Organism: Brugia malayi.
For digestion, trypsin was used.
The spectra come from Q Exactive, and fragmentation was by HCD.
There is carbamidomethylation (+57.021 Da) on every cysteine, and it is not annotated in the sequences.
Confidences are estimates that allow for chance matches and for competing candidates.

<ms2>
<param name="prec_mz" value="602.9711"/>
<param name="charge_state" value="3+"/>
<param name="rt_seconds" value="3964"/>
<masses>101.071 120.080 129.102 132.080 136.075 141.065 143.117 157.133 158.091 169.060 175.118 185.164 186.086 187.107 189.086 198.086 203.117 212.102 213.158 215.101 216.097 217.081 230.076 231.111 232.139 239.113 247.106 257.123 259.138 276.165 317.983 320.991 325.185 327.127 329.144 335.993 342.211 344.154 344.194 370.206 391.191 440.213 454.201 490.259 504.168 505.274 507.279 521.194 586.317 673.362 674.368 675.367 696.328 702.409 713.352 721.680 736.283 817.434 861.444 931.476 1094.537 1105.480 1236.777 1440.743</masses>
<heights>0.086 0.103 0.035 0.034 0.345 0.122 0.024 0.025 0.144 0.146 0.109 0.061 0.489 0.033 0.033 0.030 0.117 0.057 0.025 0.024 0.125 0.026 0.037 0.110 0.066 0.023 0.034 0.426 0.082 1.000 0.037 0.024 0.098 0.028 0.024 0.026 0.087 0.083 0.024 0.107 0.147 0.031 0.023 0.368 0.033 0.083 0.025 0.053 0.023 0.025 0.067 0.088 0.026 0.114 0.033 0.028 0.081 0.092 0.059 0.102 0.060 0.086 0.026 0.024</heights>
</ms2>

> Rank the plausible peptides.
ANAISQQYNDVIVDTR, 0.99

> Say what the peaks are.
immonium Q = 101.07 | immonium Y = 136.08 | a2 = 158.09 | b2-17 = 169.06 | y1 = 175.12 | internal-VI-28 = 185.16 | b2 = 186.09 | internal-DV-28 = 187.11 | internal-DT-28 = 189.09 | internal-SQ-18 = 198.09 | internal-VI = 213.16 | internal-DV = 215.10 | internal-SQ = 216.10 | internal-DT = 217.08 | internal-ND = 230.08 | b3-18 = 239.11 | b3 = 257.12 | y2-17 = 259.14 | y2 = 276.17 | internal-NDV = 329.14 | a4 = 342.21 | internal-SQQ = 344.15 | b4 = 370.21 | y3 = 391.19 | b5-17 = 440.21 | y4 = 490.26 | internal-QYND = 521.19 | y5-17 = 586.32 | b7-17 = 696.33 | y6 = 702.41 | b7 = 713.35 | y7 = 817.43 | y8 = 931.48 | y9 = 1094.54 | b10 = 1105.48

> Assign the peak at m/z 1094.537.
You are looking at y9 at m/z 1094.537, which corresponds to the last 9 residues (YNDVIVDTR), charge 1+.